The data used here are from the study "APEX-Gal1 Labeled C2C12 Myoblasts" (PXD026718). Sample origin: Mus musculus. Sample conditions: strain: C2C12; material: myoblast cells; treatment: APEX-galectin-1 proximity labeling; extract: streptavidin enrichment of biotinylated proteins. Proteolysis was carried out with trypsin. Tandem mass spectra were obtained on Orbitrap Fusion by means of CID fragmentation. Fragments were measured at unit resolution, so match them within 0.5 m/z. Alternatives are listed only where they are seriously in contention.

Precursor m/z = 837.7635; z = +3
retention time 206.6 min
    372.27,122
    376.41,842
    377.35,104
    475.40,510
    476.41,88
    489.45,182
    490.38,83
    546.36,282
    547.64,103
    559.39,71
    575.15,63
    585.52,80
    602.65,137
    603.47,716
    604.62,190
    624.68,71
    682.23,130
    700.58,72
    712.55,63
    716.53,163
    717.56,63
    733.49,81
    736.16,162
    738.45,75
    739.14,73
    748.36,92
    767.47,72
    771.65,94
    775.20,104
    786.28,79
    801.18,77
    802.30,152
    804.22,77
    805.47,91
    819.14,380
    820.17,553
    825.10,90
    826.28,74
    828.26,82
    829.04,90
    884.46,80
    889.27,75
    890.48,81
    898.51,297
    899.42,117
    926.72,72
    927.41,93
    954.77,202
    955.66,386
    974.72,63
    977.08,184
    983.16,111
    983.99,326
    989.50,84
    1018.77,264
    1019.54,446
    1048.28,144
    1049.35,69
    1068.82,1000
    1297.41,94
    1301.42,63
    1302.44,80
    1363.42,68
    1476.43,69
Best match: NMNVEEM[+15.9949]LASEVLGDFLGAVK[+229.1629] - 90%; else NM[+15.9949]NVEEMLASEVLGDFLGAVK[+229.1629] - 5%
The peaks do not settle the modification site.
Chemical formula: C106[13C]4H180N25[15N]O36S2; Backbone bonds with an ion: 10 of 20; From protein: Epsilon-sarcoglycan (Sgce, O70258); Position in protein: 168-188; Species: Mus musculus; Order not fixed by the main ion series: N1-A9, S10-E11, D15-F16
Ions assigned for the leading candidate: y(1) +K[+229.1629] 376.41; y(2) +V 475.40; y(3) +A 546.36; y(4) +G 603.47; y(5) +L 716.53; y(9)(2+) 575.15; y(10)(2+) +V 624.68; b(9) 1048.28; b(12)(2+) +SEV 682.23; b(13)(2+) +L 739.14; b(14)(2+) +G 767.47; b(20)(2+) 1068.82; y(4)-H2O 585.52; b(10)-H2O(2+) 559.39; b(18)-H2O(2+) 974.72; y(1)+i 377.35; y(2)+i 476.41; y(4)+i 604.62; y(5)+i 717.56; b(9)+i 1049.35